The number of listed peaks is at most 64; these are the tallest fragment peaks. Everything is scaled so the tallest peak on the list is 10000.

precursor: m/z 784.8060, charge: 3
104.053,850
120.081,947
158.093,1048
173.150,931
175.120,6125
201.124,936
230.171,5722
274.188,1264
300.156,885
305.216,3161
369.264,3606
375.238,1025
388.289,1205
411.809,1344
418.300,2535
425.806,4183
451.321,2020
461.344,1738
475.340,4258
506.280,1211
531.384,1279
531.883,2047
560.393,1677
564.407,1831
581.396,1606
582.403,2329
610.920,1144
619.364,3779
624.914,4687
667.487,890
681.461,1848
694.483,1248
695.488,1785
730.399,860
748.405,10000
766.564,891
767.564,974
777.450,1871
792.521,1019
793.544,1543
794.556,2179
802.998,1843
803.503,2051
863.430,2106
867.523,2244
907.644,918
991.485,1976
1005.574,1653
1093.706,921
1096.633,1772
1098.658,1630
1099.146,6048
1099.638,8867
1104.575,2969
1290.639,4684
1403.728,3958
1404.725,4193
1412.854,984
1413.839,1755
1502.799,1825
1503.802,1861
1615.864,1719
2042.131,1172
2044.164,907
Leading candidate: [TMTpro]-K[TMTpro]LVLGELQDELMTVR - confident, 99%
Modified residues: a TMTpro tag on the N-terminus and a TMTpro tag on K1; Molecular formula: C92[13C]14H184N22[15N]4O30S; Share of listed intensity explained: 57%; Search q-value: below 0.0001; Neutral mass: 2351.396 Da
Annotated peaks: {"104.053": "imm(M)", "158.093": "y1-NH3", "175.120": "y1", "201.124": "int TV", "274.188": "y2", "300.156": "int LGE", "305.216": "cleaved tag", "369.264": "b1++", "375.238": "y3", "425.806": "b2++", "475.340": "b3++", "506.280": "y4", "531.883": "b4++", "560.393": "b5++", "619.364": "y5", "624.914": "b6++", "681.461": "b7++", "730.399": "y6-H2O", "748.405": "y6", "802.998": "b9++", "803.503": "b9++ isotope", "863.430": "y7", "867.523": "b10++", "991.485": "y8", "1104.575": "y9", "1290.639": "y11", "1403.728": "y12", "1404.725": "y12 isotope", "1502.799": "y13", "1503.802": "y13 isotope", "1615.864": "y14"}

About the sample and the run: The biological material was derived from Mus musculus. Experimental condition: material: medial prefrontal cortex. The digestion used trypsin. For these measurements the instrument was Orbitrap Fusion Lumos.